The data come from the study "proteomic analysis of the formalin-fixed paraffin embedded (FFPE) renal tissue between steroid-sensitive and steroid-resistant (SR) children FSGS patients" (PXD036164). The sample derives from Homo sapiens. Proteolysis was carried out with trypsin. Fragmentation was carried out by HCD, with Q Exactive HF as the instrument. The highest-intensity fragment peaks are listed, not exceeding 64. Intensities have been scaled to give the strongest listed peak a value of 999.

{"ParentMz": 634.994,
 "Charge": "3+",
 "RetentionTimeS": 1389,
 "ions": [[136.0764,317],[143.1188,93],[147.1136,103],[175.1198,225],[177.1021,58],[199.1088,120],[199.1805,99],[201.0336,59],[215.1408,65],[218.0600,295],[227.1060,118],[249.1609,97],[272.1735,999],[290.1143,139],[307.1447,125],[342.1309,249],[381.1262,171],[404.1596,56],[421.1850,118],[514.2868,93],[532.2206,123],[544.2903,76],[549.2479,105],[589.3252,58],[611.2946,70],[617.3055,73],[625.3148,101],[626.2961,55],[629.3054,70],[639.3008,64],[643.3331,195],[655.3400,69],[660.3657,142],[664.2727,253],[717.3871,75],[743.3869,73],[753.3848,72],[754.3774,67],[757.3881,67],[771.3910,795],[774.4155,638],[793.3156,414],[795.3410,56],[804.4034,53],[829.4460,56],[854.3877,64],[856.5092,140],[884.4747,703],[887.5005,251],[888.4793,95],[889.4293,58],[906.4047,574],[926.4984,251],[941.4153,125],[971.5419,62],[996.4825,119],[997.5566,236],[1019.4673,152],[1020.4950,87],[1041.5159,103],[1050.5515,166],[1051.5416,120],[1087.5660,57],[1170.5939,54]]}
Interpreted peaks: y1 at 147.1136 | y2 at 307.1447 | y3 at 421.1850 | y4 at 549.2479 | y5 at 664.2727 | y6 at 793.3156 | y7 at 906.4047 | b4 at 514.2868 | b5 at 643.3331 | b6 at 771.3910 | b7 at 884.4747 | b8 at 997.5566 | y2-NH3 at 290.1143 | y3-NH3 at 404.1596 | y4-NH3 at 532.2206 | b5-H2O at 625.3148 | b5-NH3 at 626.2961 | b6-H2O at 753.3848 | parent-NH3^3 at 629.3054
Peptide matches:
1) K[+14.0157]LEEEQIILEDQNC[+57.0215]K - favoured, 80%
2) anything else - outside chance, 20%